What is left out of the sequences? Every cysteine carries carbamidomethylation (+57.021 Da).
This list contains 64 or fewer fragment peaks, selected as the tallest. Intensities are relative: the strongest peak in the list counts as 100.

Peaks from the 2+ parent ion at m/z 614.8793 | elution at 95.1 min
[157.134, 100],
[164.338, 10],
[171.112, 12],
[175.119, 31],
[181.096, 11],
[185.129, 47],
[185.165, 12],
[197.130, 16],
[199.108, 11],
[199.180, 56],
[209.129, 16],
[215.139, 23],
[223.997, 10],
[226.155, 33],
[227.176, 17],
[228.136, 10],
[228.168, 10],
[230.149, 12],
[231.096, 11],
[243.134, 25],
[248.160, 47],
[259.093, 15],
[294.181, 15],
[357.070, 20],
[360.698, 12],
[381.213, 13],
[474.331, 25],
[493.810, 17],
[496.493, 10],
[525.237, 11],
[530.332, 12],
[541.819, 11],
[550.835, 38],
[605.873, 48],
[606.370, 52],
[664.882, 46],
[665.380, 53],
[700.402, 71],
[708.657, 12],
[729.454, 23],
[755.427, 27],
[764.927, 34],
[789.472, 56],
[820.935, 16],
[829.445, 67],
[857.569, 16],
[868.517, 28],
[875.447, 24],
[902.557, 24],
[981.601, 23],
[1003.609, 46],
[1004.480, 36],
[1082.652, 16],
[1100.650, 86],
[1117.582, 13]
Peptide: KPTISLDLLTK
Confidence: firm
Mods: none; Precursor error: +0.2 ppm; Matched intensity: 38%; Bond coverage: 8 of 10; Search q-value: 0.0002; Protein: Uncharacterized protein aq_1845 (aq_1845, O67699); Precursor neutral mass: 1227.744 Da; Residues whose order the peaks leave open: S5-D7
Interpreted peaks: [(248.160, "y2 +TK"), (474.331, "y4 +LL"), (789.472, "y7 +SLD"), (902.557, "y8 +I"), (1003.609, "y9 +T"), (1100.650, "y10 +P"), (550.835, "y10(2+)"), (226.155, "b2 +KP"), (755.427, "b7"), (868.517, "b8 +L"), (981.601, "b9 +L"), (1082.652, "b10 +T"), (541.819, "b10(2+)"), (230.149, "y2-H2O"), (209.129, "b2-NH3"), (605.873, "parent-H2O(2+)"), (606.370, "parent-NH3(2+)")]

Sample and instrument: Organism of origin: Aquifex aeolicus. Conditions of this sample: strain: VF5; material: cells; medium: SME mineral medium with H2/CO2 and thiosulfate; time: late exponential phase; extract: soluble fraction. The digesting enzyme was trypsin. Mass spectrometer: Q Exactive. Fragmentation method: HCD.